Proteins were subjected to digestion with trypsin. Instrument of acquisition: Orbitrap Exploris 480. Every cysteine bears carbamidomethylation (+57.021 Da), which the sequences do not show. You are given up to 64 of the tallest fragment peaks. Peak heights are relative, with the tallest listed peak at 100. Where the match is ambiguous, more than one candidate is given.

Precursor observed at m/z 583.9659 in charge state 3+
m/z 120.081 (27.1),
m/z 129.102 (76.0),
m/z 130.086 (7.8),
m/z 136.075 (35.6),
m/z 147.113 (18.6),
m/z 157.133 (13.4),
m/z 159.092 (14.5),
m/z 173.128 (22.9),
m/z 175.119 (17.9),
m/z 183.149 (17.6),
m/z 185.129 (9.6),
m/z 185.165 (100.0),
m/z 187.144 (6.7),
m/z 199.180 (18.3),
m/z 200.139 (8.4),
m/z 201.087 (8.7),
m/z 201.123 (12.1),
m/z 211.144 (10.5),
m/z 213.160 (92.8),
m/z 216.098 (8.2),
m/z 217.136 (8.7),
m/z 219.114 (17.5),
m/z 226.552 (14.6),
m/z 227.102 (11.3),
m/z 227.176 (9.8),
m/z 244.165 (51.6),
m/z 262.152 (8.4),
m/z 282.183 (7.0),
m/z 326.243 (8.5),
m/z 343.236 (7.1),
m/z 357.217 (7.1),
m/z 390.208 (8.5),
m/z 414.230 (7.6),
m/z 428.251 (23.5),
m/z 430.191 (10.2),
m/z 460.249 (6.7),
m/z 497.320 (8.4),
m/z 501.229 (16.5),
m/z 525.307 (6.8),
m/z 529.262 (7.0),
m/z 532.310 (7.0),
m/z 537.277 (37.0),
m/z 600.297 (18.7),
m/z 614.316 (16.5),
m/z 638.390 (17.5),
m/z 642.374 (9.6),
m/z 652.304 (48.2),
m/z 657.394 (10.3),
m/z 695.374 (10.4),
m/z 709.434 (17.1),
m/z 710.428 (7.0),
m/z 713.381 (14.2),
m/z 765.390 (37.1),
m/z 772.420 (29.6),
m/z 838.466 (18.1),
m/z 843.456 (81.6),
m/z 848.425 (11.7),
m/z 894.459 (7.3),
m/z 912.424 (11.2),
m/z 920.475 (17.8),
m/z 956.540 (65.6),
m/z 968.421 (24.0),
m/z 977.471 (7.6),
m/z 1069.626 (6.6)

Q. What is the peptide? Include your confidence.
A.
1. KAEVPLAEM[Oxidation]LDFQSR | firm

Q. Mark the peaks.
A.
m/z 120.081: Imm-F
m/z 175.119: y1
m/z 200.139: b2
m/z 262.152: y2
m/z 282.183: int PLA
m/z 390.208: y3
m/z 428.251: b4
m/z 525.307: b5
m/z 537.277: y4
m/z 638.390: b6
m/z 652.304: y5
m/z 765.390: y6
m/z 838.466: b8
m/z 848.425: y7-CH4SO
m/z 912.424: y7
m/z 977.471: y8-CH4SO

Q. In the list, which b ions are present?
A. b2, b4, b5, b6 and b8.

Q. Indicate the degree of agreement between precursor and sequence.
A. Using the theoretical m/z of 583.9662, one obtains an error of -0.5 ppm.

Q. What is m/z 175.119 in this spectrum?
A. m/z 175.119 is due to y1, that is, the last residue (R), charge 1+.

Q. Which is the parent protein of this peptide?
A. Elongation factor G (Ferpe_0029, H9U9J8), residues 628 to 642.